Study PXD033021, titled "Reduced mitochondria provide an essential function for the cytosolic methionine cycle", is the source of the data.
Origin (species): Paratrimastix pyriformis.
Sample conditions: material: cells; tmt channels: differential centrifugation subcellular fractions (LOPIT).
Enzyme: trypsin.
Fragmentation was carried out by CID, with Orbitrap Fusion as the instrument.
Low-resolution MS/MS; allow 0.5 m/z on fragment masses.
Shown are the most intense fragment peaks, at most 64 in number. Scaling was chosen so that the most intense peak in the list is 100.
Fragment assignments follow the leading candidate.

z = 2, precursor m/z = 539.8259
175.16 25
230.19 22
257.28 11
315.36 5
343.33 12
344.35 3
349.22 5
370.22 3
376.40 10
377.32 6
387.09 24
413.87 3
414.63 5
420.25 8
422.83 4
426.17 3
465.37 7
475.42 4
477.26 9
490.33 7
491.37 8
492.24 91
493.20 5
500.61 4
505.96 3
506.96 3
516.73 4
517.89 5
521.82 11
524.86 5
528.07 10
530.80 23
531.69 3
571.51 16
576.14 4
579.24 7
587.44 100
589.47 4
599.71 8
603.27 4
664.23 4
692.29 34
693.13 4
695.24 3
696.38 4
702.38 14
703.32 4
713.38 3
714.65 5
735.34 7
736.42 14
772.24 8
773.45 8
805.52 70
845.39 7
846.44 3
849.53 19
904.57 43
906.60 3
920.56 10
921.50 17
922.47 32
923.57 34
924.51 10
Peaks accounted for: 175.16 -> y1+ | 587.44 -> y5+ | 702.38 -> y6+ | 492.24 -> b2+ | 579.24 -> b3+ | 692.29 -> b4+ | 805.52 -> b5+ | 904.57 -> b6+ | 370.22 -> y3-NH3+ | 349.22 -> a1+ | 530.80 -> parent-H2O++ | 493.20 -> b2+ M+1 | 693.13 -> b4+ M+1 | 703.32 -> y6+ M+1
Leading candidate: [TMT6plex]-FDSLLVR (confidence 0.99)
Modifications: a TMT 6/10/11-plex tag on the N-terminus | Formula: C47[13C]4H84N11[15N]O13 | Share of listed intensity explained: 50% | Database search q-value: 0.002 | Organism: Paratrimastix pyriformis | Observed mass: 1077.637 Da | Residues the ladder does not order: none